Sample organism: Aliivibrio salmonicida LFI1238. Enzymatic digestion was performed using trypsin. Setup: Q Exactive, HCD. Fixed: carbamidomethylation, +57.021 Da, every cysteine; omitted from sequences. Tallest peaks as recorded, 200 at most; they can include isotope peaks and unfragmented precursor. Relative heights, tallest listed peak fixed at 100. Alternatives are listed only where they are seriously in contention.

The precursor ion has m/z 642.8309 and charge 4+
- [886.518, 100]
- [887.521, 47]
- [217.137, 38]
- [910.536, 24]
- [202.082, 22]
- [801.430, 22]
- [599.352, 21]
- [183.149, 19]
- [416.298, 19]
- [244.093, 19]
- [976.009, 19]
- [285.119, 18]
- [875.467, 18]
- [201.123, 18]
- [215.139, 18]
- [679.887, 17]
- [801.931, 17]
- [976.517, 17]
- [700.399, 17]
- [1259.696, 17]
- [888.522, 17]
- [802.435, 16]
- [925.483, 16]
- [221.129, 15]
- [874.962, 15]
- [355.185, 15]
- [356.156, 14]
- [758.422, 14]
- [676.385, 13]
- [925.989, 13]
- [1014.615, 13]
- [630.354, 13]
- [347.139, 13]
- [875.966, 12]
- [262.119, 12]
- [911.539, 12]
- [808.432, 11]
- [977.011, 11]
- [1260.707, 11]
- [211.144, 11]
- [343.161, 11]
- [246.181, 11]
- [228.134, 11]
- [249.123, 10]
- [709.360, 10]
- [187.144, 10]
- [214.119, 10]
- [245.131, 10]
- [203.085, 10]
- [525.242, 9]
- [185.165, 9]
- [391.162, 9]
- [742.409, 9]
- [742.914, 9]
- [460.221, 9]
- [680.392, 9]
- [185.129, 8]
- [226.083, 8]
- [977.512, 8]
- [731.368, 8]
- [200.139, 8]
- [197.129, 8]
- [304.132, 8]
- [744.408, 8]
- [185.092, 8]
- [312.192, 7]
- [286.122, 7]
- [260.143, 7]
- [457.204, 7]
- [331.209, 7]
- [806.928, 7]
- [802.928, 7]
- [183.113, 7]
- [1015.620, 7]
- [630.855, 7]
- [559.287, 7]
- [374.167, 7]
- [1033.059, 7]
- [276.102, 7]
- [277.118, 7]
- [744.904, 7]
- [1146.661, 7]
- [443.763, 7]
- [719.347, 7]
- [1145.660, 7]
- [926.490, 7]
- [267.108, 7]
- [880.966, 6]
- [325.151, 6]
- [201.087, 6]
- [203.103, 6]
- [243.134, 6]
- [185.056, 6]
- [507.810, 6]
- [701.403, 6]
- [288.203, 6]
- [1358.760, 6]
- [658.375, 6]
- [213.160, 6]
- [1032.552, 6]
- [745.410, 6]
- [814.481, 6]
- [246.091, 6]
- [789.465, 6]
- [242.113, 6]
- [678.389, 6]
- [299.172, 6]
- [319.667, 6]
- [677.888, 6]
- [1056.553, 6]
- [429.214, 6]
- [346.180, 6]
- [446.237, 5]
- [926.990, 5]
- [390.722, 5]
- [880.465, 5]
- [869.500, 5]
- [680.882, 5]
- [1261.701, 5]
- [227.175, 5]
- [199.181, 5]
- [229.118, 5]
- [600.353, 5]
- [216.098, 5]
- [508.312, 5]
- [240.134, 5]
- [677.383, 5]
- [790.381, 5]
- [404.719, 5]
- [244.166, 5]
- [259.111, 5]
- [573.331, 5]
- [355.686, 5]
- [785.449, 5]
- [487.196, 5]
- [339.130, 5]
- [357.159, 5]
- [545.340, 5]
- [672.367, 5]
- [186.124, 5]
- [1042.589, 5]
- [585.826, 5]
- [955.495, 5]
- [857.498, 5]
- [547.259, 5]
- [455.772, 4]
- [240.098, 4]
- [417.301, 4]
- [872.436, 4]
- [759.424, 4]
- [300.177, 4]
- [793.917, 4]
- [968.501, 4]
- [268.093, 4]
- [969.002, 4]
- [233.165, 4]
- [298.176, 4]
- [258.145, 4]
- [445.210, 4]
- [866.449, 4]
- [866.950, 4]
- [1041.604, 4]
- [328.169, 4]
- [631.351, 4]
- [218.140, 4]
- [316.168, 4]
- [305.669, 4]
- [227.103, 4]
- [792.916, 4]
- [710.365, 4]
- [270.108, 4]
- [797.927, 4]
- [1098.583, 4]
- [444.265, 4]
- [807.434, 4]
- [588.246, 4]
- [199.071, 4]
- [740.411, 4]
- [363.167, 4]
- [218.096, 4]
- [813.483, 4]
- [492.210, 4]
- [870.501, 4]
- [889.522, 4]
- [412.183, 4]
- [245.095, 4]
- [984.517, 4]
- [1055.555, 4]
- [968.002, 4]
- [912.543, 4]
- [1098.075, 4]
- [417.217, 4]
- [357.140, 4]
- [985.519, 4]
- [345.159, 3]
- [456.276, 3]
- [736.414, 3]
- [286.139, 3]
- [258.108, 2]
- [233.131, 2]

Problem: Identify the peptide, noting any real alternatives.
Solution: NSTAMLTTFNEVNMKPIMELRK [high]

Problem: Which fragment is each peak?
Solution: 416.298 y3; 545.340 y4; 676.385 y5; 789.465 y6; 886.518 y7; 443.763 y7^2; 1014.615 y8; 507.810 y8^2; 1145.660 y9; 573.331 y9^2; 1259.696 y10; 630.354 y10^2; 1358.760 y11; 679.887 y11^2; 744.408 y12^2; 801.430 y13^2; 874.962 y14^2; 925.483 y15^2; 976.009 y16^2; 1032.552 y17^2; 1098.075 y18^2; 202.082 b2; 374.167 b4; 200.139 y3-NH3^2; 658.375 y5-H2O; 869.500 y7-NH3; 792.916 y13-NH3^2; 866.449 y14-NH3^2; 185.056 b2-NH3; 285.119 b3-H2O; 356.156 b4-H2O; 357.140 b4-NH3; 487.196 b5-H2O; 286.122 int(TAM-H2O); 304.132 int(TAM); 316.168 int(AML); 325.151 int(NEV-H2O); 328.169 int(MLT-H2O); 343.161 int(NEV); 345.159 int(VNM); 346.180 int(MLT); 363.167 int(TFN); 391.162 int(FNE); 417.217 int(TAML); 457.204 int(NEVN); 492.210 int(TFNE); 740.411 int(PIMELR); 357.159 b4-H2O M+1; 417.301 y3 M+1; 444.265 y7^2 M+1; 508.312 y8^2 M+1; 630.855 y10^2 M+1; 677.383 y5 M+1; 680.392 y11^2 M+1; 744.904 y12^2 M+1; 745.410 y12^2 M+2; 801.931 y13^2 M+1; 802.435 y13^2 M+2; 866.950 y14-NH3^2 M+1; 870.501 y7-NH3 M+1; 875.467 y14^2 M+1; 875.966 y14^2 M+2; 887.521 y7 M+1; 888.522 y7 M+2; 889.522 y7 M+3; 925.989 y15^2 M+1; 926.490 y15^2 M+2; 926.990 y15^2 M+3; 976.517 y16^2 M+1; 977.011 y16^2 M+2; 977.512 y16^2 M+3; 1015.620 y8 M+1; 1033.059 y17^2 M+1; 1098.583 y18^2 M+1; 1146.661 y9 M+1; 1260.707 y10 M+1; 1261.701 y10 M+2
Probable second peptide in the scan: SGKDHLAVFEEALENIRPSVEVK (4+), giving 246.181 y2; 525.242 b5; 709.360 b7; 808.432 b8; 814.481 y7; 955.495 b9; 1041.604 y9